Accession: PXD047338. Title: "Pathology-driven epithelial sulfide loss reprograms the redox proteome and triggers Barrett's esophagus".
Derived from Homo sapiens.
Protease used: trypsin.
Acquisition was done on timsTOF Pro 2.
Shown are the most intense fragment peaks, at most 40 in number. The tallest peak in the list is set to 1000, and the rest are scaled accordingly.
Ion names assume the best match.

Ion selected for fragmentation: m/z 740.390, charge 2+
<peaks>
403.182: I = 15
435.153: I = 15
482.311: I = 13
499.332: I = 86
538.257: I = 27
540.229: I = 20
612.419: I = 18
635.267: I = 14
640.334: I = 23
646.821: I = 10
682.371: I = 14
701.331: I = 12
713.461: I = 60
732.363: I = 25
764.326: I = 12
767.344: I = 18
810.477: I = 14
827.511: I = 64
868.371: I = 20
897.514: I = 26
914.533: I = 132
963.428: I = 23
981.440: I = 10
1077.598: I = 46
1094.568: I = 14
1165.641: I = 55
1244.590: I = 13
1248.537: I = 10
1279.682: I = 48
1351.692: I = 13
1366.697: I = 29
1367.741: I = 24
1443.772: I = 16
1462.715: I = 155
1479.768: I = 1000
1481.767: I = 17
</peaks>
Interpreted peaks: 403.182 b4, 482.311 y4-NH3, 499.332 y4, 612.419 y5, 635.267 b6-H2O, 640.334 y11++, 713.461 y6, 810.477 y7-NH3, 827.511 y7, 868.371 b8, 897.514 y8-NH3, 914.533 y8, 963.428 b9-H2O, 981.440 b9, 1077.598 y9, 1279.682 y11, 1366.697 y12, 1479.768 p
Best hit: LSDSYSNTLPVRK (firm)
Theoretical neutral mass: 1478.7729 Da
Explained intensity: 78%
Bonds covered: 8 of 12
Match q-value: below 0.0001
Source protein: BAR/IMD domain-containing adapter protein 2 (BAIAP2, Q9UQB8)
Neutral mass: 1478.765 Da
Stretches of unproven order: D3-S4, P10-K13